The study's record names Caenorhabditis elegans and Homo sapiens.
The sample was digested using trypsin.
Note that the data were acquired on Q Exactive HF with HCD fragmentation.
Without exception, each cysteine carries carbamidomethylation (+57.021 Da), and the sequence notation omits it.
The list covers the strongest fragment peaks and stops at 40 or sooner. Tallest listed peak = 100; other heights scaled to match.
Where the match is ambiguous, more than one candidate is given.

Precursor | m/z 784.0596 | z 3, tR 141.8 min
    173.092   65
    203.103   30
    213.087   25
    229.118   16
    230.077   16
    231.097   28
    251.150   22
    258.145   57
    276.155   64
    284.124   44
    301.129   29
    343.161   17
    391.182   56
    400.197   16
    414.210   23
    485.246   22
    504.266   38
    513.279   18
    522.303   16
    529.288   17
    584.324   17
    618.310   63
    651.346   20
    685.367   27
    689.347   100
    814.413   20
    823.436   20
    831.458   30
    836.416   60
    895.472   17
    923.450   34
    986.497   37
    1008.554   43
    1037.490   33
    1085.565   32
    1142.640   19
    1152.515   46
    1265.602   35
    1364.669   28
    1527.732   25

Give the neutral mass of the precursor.
By the relation M = (m/z − 1.00728) × 3, M is 2349.157 Da.

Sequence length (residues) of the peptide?
Its length is 21 residues.

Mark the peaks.
276.155 y2 +EK; 391.182 y3 +D; 504.266 y4 +L; 618.310 y5 +N; 689.347 y6 +A; 836.416 y7 +F; 923.450 y8 +S; 1037.490 y9 +N; 1152.515 y10 +D; 1265.602 y11 +I; 1364.669 y12 +V; 1527.732 y13 +Y; 173.092 b2 +AT; 823.436 b8; 986.497 b9 +Y; 1085.565 b10 +V; 258.145 y2-H2O; 284.124 b3-H2O; 203.103 int TE-CO; 213.087 int TE-H2O; 229.118 int ID; 230.077 int DN; 231.097 int TE; 251.150 int LH; 301.129 int HY; 343.161 int IDN; 400.197 int HYV; 513.279 int LHYV

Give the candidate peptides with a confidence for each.
ATETGLLHYVIDNSFANLDEK
Estimated confidence: firm
Runners-up: none

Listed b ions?
b2, b8, b9 and b10.

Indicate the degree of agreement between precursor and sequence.
Computed m/z 784.0569, giving +3.5 ppm error.

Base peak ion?
Assignment for m/z 689.347: y6, i.e. the last 6 residues (ANLDEK), charge 1+.

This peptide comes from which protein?
alpha-glucosidase (atgp-1, Q9XVU3, Caenorhabditis elegans), residues 340 to 360.